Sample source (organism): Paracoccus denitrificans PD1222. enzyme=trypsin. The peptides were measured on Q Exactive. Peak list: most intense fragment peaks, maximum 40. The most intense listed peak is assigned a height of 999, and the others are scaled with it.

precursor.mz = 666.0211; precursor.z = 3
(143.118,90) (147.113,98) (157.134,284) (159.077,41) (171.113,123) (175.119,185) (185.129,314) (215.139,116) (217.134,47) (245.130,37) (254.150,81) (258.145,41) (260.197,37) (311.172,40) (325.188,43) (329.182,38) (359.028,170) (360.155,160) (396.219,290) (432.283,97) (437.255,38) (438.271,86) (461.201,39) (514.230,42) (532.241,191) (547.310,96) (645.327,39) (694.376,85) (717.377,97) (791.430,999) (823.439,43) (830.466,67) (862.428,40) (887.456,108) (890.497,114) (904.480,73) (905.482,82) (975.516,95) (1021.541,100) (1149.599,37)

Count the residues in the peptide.
The peptide has 19 residues.

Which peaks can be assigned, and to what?
y_1 147.113, y_2 260.197, y_4 432.283, y_5 547.310, y_6 694.376, y_7 791.430, y_7^2 396.219, y_8 890.497, y_9 1021.541, y_11 1149.599, b_2 185.129, b_9 904.480, b_10 975.516, b_5-H2O 438.271, a_2 157.134, int(AV-CO) 143.118, int(SA) 159.077, int(AV) 171.113, int(PF-CO) 217.134, int(PF) 245.130, int(SAV) 258.145, int(PFD) 360.155, int(PFDT) 461.201, int(PFDTA) 532.241, int(PFDTAL) 645.327, b_9 isotope 905.482

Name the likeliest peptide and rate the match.
  ALLSAVYEGAMVPFDTALK, probability 0.99

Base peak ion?
m/z 791.430 is assigned as y_7, that is, the last 7 residues (PFDTALK), charge 1+.

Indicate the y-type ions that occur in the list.
y1, y2, y4, y5, y6, y7, y8, y9 and y11.

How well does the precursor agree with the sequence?
The theoretical m/z is 666.0202, which gives an error of +1.4 ppm.

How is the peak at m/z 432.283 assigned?
m/z 432.283 corresponds to y_4, i.e. the last 4 residues (TALK), charge 1+.